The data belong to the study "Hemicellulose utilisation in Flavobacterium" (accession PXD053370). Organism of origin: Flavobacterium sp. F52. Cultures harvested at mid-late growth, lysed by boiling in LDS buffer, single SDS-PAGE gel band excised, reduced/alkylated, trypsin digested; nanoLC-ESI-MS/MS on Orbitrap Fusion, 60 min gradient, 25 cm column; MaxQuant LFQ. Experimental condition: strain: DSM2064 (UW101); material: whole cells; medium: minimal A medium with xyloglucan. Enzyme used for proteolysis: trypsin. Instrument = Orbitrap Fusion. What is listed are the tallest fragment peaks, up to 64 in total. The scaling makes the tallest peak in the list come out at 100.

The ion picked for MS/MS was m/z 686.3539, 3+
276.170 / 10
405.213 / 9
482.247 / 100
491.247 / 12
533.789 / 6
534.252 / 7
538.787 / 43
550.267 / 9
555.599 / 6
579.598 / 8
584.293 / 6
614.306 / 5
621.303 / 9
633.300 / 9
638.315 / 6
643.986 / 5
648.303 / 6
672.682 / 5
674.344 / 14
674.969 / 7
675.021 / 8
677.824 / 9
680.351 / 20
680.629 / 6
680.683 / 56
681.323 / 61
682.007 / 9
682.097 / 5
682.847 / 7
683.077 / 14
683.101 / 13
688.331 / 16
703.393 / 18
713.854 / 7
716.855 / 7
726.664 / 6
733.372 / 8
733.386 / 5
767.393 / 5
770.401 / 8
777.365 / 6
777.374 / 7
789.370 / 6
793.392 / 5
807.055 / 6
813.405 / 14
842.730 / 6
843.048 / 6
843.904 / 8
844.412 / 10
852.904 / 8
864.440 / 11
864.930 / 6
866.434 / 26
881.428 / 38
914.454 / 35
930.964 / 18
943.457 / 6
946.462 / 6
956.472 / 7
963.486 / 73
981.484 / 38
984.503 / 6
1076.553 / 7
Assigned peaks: {"276.170": "y2 +TR", "405.213": "y3 +E", "534.252": "y4 +E", "681.323": "y5 +F", "866.434": "y7 +GK", "963.486": "y8 +P", "482.247": "y8(2+)", "1076.553": "y9 +I", "538.787": "y9(2+)", "677.824": "y11(2+) +YD", "813.405": "y14(2+) +SLA", "914.454": "y16(2+) +TT", "703.393": "b7", "981.484": "b9 +YD", "491.247": "b9(2+)", "946.462": "y8-NH3", "956.472": "y17-NH3(2+)", "680.351": "parent-H2O(3+)", "680.683": "parent-NH3(3+)", "688.331": "internal-PGKFEE"}
Possible identities:
1) KTTTSLAYDIPGKFEETR (confidence 0.99)
PTMs: none
Elemental formula: C91H145N23O31
Theoretical neutral mass: 2056.0477 Da
Share of listed intensity explained: 61%
Bonds covered: 10 of 17
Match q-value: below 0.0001
Observed mass: 2056.040 Da